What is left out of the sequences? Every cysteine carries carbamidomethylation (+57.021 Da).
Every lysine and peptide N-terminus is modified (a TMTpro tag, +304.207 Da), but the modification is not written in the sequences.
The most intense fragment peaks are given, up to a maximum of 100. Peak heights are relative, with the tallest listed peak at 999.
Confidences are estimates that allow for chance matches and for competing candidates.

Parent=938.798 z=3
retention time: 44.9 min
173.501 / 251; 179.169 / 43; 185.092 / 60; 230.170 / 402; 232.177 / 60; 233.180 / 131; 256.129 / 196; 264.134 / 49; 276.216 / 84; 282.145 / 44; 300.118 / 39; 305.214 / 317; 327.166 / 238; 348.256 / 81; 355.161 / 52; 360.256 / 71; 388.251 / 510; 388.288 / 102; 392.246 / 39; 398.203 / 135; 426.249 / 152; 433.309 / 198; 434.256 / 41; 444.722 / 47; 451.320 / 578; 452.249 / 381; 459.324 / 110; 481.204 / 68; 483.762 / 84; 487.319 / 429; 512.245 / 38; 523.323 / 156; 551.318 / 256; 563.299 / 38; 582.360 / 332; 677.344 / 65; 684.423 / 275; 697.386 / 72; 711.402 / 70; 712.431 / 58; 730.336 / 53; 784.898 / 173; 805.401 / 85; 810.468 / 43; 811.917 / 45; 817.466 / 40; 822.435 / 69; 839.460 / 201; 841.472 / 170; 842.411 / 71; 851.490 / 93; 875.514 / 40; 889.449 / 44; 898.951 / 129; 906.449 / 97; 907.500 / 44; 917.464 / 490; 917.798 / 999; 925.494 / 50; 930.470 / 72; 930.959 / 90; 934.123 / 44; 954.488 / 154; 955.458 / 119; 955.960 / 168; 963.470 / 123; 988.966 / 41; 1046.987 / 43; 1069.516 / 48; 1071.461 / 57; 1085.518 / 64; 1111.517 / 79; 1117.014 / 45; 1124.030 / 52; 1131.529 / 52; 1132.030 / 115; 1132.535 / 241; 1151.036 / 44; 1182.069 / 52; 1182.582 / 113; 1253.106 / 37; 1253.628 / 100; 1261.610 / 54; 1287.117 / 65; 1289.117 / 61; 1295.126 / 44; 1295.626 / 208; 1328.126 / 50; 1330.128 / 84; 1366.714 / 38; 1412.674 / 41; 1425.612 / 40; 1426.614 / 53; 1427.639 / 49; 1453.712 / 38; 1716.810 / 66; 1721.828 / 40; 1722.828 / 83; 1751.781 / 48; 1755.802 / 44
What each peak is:
m/z 451.320: y1 +K
m/z 582.360: y2 +M
m/z 711.402: y3 +E
m/z 839.460: y4 +Q
m/z 954.488: y5 +D
m/z 1069.516: y6 +D
m/z 784.898: y10^2
m/z 842.411: y11^2 +D
m/z 955.458: y13^2 +PE
m/z 1132.535: y16^2 +PQE
m/z 1182.069: y17^2 +V
m/z 452.249: b1 +M(+15.99)
m/z 551.318: b2 +V
m/z 930.959: b13^2
m/z 1117.014: b16^2 +DQE
m/z 433.309: y1-H2O
m/z 822.435: y4-NH3
m/z 1124.030: y16-NH3^2
m/z 487.319: b2-CH4SO
m/z 712.431: b4-CH4SO
m/z 841.472: b5-CH4SO
m/z 523.323: a2
m/z 917.464: precursor-CH4SO^3
m/z 355.161: int. PQE
m/z 305.214: cleaved tag
m/z 917.798: precursor-CH4SO^3+i
m/z 955.960: y13^2+i
Putative peptide: M(+15.99)VPQEPEDRLETDDQEMK
Confidence in the match: high, 99%
Elemental formula: C105[13C]14H194N26[15N]4O43S2
Monoisotopic mass: 2813.3709 Da
Explained intensity: 48%
Protein's organism: Rattus norvegicus
Neutral mass: 2813.372 Da
Residues whose order the peaks leave open: P3-E5, P6-E7, R9-T12

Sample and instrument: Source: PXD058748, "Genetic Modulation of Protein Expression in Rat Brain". Taxonomy: Rattus norvegicus. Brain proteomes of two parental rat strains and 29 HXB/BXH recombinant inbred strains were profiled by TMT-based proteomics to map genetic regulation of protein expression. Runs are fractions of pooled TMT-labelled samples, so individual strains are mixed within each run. Sample conditions: material: whole brain. Digestion protease: trypsin. Spectra from Orbitrap Fusion, fragmentation method HCD.